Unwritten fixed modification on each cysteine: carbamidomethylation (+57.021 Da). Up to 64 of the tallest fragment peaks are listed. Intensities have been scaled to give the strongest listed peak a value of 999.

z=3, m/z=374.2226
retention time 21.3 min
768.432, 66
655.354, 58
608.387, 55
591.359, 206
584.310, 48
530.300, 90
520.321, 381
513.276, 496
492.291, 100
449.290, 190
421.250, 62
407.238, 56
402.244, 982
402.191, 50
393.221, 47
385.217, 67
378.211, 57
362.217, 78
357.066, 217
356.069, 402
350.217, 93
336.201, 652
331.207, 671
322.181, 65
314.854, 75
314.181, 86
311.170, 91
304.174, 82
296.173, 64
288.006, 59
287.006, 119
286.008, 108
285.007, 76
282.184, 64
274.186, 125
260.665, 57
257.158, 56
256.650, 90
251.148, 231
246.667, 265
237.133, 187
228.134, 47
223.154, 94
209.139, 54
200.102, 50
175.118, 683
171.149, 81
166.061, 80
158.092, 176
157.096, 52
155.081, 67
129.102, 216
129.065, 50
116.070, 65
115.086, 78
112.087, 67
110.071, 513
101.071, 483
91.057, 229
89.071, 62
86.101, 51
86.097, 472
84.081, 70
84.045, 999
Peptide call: VVHLAAQAGVR
ID confidence: secure
Modifications: none; Chemical formula: C49H85N17O13; Calculated mass: 1119.6513 Da; Precursor mass error: -4.7 ppm; Taxon: Nitrospira moscoviensis
Peaks accounted for: 175.118 is y1; 274.186 is y2; 331.207 is y3; 402.244 is y4; 530.300 is y5; 336.201 is b3; 520.321 is b5; 260.665 is b5++; 591.359 is b6; 158.092 is y1-NH3; 257.158 is y2-NH3; 314.181 is y3-NH3; 385.217 is y4-NH3; 513.276 is y5-NH3; 584.310 is y6-NH3; 655.354 is y7-NH3; 768.432 is y8-NH3; 171.149 is a2; 129.065 is AG internal; 129.102 is GV-CO internal; 157.096 is GV internal; 200.102 is AQ internal; 209.139 is VH-CO internal; 223.154 is HL-CO internal; 228.134 is AGV internal; 237.133 is VH internal; 251.148 is HL internal; 350.217 is VHL internal; 393.221 is HLAA internal; 421.250 is VHLA internal; 84.045 is imm Q-NH3; 86.097 is imm L/I; 101.071 is imm Q; 110.071 is imm H; 112.087 is imm R-NH3

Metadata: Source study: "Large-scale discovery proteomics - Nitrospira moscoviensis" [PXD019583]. In terms of species, the sample is from Nitrospira moscoviensis. Conditions of this sample: run type: fraction series; strain: M-1; genome: NZ_CP011801.1; material: cells; medium: NOB mineral salts medium with nitrite; setting: membrane bioreactor, steady state; extract: soluble protein fraction, high pH reversed-phase fractionated; fraction: high pH fraction 6. Proteins were digested with trypsin. Tandem mass spectra were obtained on Q Exactive.